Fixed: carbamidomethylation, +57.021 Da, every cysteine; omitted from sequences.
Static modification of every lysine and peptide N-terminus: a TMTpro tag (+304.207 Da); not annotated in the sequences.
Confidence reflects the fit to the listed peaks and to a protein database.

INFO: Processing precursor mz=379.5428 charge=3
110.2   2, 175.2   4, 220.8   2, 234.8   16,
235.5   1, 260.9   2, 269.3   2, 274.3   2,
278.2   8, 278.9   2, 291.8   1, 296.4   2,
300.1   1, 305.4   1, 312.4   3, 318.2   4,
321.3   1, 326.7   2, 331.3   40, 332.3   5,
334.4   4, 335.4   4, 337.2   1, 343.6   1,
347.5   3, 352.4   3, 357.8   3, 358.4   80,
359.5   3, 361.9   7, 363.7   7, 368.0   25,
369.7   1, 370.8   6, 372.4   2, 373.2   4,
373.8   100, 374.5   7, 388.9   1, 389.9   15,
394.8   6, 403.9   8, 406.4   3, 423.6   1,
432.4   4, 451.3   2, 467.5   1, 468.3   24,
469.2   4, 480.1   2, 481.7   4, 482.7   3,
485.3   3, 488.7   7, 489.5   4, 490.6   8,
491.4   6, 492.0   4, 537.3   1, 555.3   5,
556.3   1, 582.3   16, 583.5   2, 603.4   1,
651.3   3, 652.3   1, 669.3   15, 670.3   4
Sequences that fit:
1. YNSHGVR (prob. 99%)
Modified residues: only the fixed ones | Formula: C43[13C]7H78N14[15N]2O14 | Matched intensity: 45% | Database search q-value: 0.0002 | Source protein: Nucleoporin NUP188 (NUP188, Q5SRE5) | Measured neutral mass: 1135.607 Da
Peak identities:
- y1, 175.2
- y4 2+, 234.8
- y5 2+, 278.2
- y3, 331.3
- precursor-H2O 3+, 373.8
- b4 2+, 403.9
- y4 or b1, 468.3
- y5, 555.3
- y5 iso1, 556.3
- b2, 582.3
- b2 iso1, 583.5
- y6 or b3, 669.3

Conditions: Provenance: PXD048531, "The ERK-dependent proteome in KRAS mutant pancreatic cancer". The sample analysed here came from Homo sapiens. Conditions of this sample: material: cultured cells; health: pancreatic ductal adenocarcinoma (KRAS mutant); extract: total peptides (global proteome); multiplexed conditions: SCH772984 1 uM vs vehicle (DMSO), 1 h and 24 h; fraction: 16. Protease for the digest: trypsin. Recorded with CID fragmentation (instrument: Orbitrap Fusion Lumos). MS2 resolution: low (0.5 m/z tolerance).